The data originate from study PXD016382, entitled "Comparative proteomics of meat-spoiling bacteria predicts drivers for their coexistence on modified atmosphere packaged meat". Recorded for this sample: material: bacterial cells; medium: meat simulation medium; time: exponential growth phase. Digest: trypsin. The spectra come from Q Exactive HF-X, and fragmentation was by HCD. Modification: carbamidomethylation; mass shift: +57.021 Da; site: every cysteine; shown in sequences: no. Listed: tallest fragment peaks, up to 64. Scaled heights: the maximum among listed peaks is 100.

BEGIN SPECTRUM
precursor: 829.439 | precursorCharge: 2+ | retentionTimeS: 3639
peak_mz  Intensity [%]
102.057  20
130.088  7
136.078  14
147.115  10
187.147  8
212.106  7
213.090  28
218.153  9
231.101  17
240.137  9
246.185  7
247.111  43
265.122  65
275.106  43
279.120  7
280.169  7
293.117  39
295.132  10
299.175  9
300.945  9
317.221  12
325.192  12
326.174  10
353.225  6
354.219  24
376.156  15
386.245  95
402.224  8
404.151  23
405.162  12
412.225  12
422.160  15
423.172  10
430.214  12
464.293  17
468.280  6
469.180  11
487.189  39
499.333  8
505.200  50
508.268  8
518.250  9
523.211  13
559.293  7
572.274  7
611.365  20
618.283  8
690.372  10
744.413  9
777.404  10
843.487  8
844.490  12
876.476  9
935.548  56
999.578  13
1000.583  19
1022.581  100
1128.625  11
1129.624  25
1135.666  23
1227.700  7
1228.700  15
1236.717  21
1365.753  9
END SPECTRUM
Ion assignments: y9 at 1022.581 | a2 at 265.122 | y8 at 935.548 | b4-H2O at 505.200 | b2-H2O at 275.106 | b2 at 293.117 | internal ET-H2O at 213.090 | y10 at 1135.666 | b3-H2O at 404.151 | y11 at 1236.717 | y5 at 611.365 | a1 at 102.057 | internal ET at 231.101 | y4 at 464.293 | b3 at 422.160 | imm(Y) at 136.078 | b4 at 523.211 | y3 at 317.221 | internal ISPN at 412.225 | internal PNI at 325.192 | y1 at 147.115 | internal PNIFFA at 690.372 | y12 at 1365.753 | b5-H2O at 618.283 | internal PN at 212.106 | y2 at 246.185 | y1-NH3 at 130.088 | y8^2 at 468.280
Putative IDs:
1) EYETISPNIFFAVK (confident, 99%)
PTMs: none; Formula: C79H116N16O23; Monoisotopic mass: 1656.8399 Da; Backbone bonds with an ion: 10 of 13; From protein: Alpha-acetolactate decarboxylase (budA, A0A1D2KW41); Residues: 106-119; Protein's organism: Brochothrix thermosphacta; Order not fixed by the main ion series: E1-Y2, P7-I9
Probable co-eluting peptide: AGLGMVEGVVNMIPAAK (2+), giving y2 at 218.153 | b4 at 299.175 | y4 at 386.245 | y5 at 499.333 | y7 at 744.413 | y8 at 843.487 | y10 at 999.578 | y11 at 1128.625 | y12 at 1227.700